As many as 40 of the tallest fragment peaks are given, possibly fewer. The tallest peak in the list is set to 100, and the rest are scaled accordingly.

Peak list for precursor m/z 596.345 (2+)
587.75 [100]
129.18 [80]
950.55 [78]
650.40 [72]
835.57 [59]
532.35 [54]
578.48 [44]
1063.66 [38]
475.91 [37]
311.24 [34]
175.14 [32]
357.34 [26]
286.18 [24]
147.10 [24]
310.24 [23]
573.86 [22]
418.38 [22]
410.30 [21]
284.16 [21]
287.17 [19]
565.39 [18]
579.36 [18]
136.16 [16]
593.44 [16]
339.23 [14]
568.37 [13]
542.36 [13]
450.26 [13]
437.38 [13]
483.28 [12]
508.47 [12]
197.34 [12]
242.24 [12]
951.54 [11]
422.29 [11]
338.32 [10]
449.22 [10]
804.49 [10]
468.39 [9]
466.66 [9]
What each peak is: parent-H2O++ (587.75), y8 (950.55), y6 (650.40), y7 (835.57), y9++ (532.35), y9 (1063.66), y8++ (475.91), y1 (175.14), b3 (357.34), y7++ (418.38), imm Y (136.16), y5 (593.44), b3-H2O (339.23), b4 (542.36), y3 (437.38), b2 (242.24), y8 isotope (951.54), y2 (338.32)
Proposed peptide: KLDK[Carbamidomethyl]GGVVYR (confidence 75%)
Observed mass: 1190.675 Da

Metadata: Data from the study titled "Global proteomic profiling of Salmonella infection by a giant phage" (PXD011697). Sample details: organism: Salmonella enterica serovar Typhimurium; material: cells; medium: M9CA medium with glucose. Protease: trypsin. The instrument in this experiment was Orbitrap Fusion Lumos. MS2 resolution: low (0.5 m/z tolerance).